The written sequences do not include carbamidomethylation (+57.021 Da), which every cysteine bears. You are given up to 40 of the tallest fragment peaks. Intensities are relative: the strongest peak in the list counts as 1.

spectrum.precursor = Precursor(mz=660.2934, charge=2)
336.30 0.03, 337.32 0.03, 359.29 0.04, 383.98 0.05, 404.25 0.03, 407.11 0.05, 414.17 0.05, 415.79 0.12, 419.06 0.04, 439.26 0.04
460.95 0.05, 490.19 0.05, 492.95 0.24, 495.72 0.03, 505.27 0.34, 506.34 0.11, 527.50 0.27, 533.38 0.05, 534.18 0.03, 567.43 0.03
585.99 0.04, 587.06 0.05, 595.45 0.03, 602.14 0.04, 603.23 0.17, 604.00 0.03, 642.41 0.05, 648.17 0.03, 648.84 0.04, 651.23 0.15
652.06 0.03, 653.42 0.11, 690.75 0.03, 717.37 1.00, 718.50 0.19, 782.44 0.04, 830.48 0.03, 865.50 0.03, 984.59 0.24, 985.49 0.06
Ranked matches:
* APS[+79.9663]PGLPSGGPM[+15.9949]R | high
Molecular formula: C52H87N16O20PS
Calculated monoisotopic mass: 1318.5741 Da
Precursor neutral mass: 1318.572 Da
Labelled peaks: y3+ 419.06, y5+ 533.38, y7+ 717.37, y7++ 359.29, y8+ 830.48, y8++ 415.79, y10+ 984.59, y10++ 492.95, b3+ 336.30, b5+ 490.19, b6+ 603.23, y11-H3PO4++ 527.50, b6-H3PO4+ 505.27, precursor-H2O++ 651.23, b6-H3PO4+ iso1 506.34, y7+ iso1 718.50, y10+ iso1 985.49

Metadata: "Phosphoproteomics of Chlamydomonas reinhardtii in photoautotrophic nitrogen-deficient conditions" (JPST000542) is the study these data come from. Conditions of this sample: organism: Chlamydomonas reinhardtii; material: cells; genotype: wild type; medium: photoautotrophic, nitrogen-deficient, air with 5% CO2. Enzyme used for proteolysis: trypsin. Measurements were performed with LTQ Orbitrap as the instrument. Fragment m/z values are accurate only to about 0.5.